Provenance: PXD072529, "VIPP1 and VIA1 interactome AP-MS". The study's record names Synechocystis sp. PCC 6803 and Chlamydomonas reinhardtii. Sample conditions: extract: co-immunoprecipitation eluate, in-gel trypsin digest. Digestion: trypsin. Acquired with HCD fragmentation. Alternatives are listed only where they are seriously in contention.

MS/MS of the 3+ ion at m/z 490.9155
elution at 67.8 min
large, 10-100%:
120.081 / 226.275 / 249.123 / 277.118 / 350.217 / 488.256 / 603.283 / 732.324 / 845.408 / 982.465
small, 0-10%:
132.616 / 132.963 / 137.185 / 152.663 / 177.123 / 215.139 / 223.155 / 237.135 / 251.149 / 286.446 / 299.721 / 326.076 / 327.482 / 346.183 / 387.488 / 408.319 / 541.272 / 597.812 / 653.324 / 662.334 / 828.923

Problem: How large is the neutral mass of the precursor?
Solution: 1469.725 Da, where the mass equals 3 times (m/z − 1.00728).

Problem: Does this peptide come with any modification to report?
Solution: No, there is none to report.

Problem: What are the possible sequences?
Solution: FEIVHIEDAAGNR (0.99)

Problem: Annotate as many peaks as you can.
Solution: {"120.081": "immonium F", "845.408": "y(8)", "732.324": "y(7)", "249.123": "a(2)", "488.256": "y(5)", "350.217": "int. IVH", "277.118": "b(2)", "982.465": "y(9)", "603.283": "y(6)", "223.155": "int. HI-CO", "541.272": "y(10)²⁺", "662.334": "y(12)²⁺", "237.135": "int. VH", "597.812": "y(11)²⁺", "251.149": "int. HI", "346.183": "y(3)", "653.324": "y(12)-H2O²⁺"}

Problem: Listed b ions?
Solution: b2.